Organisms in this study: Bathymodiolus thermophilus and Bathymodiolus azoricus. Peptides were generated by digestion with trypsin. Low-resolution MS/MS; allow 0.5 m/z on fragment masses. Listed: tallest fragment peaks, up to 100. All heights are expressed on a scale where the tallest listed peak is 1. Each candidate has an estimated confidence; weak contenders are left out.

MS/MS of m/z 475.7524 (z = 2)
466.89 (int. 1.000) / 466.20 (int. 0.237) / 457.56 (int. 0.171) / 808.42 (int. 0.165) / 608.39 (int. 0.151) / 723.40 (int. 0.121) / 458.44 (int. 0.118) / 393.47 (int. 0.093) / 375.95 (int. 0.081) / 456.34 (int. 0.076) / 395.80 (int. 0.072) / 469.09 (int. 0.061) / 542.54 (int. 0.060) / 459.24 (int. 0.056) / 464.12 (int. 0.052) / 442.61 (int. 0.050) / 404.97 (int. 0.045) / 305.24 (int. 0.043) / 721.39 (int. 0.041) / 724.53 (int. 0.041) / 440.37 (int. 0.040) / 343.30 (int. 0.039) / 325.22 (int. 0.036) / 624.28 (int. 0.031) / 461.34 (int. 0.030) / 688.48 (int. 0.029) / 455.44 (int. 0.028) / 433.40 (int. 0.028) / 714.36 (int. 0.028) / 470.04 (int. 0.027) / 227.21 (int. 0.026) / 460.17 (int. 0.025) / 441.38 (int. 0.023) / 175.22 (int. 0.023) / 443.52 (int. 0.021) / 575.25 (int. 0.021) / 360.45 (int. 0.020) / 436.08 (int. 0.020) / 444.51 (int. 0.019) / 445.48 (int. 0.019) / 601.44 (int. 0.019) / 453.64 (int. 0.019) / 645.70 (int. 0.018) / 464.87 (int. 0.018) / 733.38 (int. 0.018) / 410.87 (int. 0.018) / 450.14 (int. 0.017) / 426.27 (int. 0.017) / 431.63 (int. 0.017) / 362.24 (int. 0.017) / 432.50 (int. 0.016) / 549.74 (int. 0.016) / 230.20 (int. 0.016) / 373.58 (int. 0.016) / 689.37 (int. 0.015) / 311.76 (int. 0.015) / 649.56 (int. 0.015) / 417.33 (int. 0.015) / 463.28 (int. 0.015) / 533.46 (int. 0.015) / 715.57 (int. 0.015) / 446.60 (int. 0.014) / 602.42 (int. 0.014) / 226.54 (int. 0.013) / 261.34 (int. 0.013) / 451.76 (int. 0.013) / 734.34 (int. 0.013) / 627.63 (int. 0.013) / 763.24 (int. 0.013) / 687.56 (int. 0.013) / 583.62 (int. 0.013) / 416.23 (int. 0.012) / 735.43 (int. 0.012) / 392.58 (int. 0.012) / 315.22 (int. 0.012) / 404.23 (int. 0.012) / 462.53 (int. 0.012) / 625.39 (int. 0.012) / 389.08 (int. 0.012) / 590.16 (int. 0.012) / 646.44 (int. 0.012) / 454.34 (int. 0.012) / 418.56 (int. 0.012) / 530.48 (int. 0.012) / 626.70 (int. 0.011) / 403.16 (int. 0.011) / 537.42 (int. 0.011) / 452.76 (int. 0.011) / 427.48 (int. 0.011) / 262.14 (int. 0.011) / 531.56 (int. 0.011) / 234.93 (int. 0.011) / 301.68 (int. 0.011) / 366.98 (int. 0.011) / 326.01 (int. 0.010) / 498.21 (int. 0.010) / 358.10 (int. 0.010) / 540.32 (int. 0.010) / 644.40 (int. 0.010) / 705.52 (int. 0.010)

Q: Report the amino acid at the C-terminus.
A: Lysine (K)

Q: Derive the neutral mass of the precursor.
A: Applying (m/z − 1.00728) × 2 yields 949.490 Da.

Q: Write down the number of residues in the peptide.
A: The peptide is 10 residues long.

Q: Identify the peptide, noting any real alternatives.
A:
1. AASIMTASAK [99%]

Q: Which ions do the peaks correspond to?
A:
* 305.24 = y3
* 325.22 = b4-H2O
* 343.30 = b4
* 440.37 = y9++
* 456.34 = b5-H2O
* 466.89 = prec-H2O++
* 575.25 = b6
* 608.39 = y6
* 721.39 = y7
* 808.42 = y8

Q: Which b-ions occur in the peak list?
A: b4 and b6.

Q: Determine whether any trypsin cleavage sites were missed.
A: No, none.